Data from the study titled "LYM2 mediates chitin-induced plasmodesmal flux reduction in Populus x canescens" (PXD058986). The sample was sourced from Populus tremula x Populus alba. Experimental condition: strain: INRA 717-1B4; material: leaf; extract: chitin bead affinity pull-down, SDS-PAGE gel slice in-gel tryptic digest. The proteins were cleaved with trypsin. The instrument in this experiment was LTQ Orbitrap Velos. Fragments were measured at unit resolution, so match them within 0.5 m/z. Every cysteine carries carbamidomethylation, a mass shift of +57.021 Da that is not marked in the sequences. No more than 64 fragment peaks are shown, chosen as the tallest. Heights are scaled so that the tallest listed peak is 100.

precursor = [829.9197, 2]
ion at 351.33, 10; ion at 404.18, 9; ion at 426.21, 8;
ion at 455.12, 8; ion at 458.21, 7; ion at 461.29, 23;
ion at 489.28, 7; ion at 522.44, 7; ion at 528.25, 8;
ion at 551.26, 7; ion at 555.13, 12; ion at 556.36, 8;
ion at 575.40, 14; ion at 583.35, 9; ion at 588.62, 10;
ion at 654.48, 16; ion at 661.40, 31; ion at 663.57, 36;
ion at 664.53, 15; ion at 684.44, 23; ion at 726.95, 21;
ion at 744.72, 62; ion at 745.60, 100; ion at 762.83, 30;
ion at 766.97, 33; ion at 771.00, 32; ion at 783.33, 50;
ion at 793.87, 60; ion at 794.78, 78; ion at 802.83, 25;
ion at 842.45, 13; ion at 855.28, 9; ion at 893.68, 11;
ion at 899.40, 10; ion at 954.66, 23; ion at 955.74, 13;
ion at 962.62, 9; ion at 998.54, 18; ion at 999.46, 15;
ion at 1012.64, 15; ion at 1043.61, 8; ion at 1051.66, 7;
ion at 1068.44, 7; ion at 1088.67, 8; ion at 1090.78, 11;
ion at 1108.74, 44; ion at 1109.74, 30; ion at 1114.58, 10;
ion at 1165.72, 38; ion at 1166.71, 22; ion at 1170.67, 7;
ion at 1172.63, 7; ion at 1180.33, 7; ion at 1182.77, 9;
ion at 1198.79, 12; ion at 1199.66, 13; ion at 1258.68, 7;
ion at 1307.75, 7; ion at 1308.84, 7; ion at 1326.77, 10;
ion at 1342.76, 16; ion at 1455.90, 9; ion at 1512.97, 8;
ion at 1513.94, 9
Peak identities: 404.18 is y4 | 461.29 is y5 | 661.40 is y7 | 954.66 is y10 | 1108.74 is y12 | 555.13 is y12 2+ | 1165.72 is y13 | 583.35 is y13 2+ | 663.57 is y14 2+ | 744.72 is y15 2+ | 551.26 is b5 | 842.45 is b8 | 899.40 is b9 | 998.54 is b10 | 1198.79 is b12 | 1342.76 is b14 | 1455.90 is b15 | 1512.97 is b16 | 1090.78 is y12-H2O | 1307.75 is y14-H2O | 1068.44 is b11-NH3 | 1170.67 is a12 | 955.74 is y10 isotope | 1109.74 is y12 isotope | 1166.71 is y13 isotope | 1513.94 is b16 isotope
Assignment: GIYCGPGHGVSIGSLGK (0.99)
Mods: only the fixed ones
Monoisotopic mass: 1657.8246 Da
Neutral mass: 1657.825 Da
Residues whose order the peaks leave open: G1-I2, P6-G7, S11-I12